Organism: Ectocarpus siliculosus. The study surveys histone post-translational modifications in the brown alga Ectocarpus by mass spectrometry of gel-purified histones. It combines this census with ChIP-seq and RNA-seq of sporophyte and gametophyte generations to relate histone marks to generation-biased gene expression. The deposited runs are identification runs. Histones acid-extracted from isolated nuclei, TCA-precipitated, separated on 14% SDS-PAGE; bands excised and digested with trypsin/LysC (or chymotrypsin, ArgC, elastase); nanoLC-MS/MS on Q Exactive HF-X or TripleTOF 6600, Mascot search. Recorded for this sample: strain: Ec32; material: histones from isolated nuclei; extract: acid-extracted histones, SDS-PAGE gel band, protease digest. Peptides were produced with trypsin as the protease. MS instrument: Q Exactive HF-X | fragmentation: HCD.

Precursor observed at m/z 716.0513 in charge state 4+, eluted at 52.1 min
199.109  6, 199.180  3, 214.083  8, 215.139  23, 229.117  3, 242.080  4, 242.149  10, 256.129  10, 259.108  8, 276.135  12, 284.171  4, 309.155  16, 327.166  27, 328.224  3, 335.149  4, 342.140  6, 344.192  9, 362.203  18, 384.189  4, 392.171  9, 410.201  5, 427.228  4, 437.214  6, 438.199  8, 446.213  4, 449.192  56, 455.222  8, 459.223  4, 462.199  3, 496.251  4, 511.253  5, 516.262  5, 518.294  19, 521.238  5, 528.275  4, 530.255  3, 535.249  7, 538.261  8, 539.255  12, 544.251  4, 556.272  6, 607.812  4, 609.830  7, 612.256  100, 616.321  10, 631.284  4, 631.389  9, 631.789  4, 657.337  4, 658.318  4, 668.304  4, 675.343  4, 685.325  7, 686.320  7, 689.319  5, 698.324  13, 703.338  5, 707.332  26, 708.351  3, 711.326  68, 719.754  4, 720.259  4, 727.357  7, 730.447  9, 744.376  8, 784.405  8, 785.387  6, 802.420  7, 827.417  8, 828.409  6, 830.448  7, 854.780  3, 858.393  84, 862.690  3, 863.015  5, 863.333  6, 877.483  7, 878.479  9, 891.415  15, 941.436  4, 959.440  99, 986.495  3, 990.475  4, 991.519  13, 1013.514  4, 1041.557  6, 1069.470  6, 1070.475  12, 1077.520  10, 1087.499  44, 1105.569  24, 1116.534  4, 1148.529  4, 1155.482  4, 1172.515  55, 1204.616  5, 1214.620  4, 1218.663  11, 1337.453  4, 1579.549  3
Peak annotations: 284.171 is y2 +HK; 616.321 is y5 +GFQ; 744.376 is y6 +Q; 891.415 is y7 +M[Oxidation]; 446.213 is y7++; 990.475 is y8 +V; 1077.520 is y9 +S; 539.255 is y9++; 1148.529 is y10 +A; 862.690 is y22+++; 276.135 is b2 +FQ; 727.357 is y6-NH3; 827.417 is y7-CH4SO; 1013.514 is y9-CH4SO; 530.255 is y9-H2O++; 259.108 is b2-NH3
Candidate: FQGFDEHNYEDDDTASVM[Oxidation]QGFQHK - 90%
Modified residues: oxidation on M18 | Monoisotopic mass: 2860.1671 Da | Error: +3.1 ppm | Backbone bonds with an ion: 8 of 23 | Source protein: Cellulose synthase (UDP-forming), family GT2 (Esi_0004_0105, D8LMC3) | Residues: 492-515 | Observed mass: 2860.176 Da
Likely also present: TLINNM[Oxidation]VIGVSQK (2+, m/z 716.90): 215.139 is b2; 328.224 is b3; 362.203 is y3; 518.294 is y5; 730.447 is y7; 877.483 is y8; 991.519 is y9; 1105.569 is y10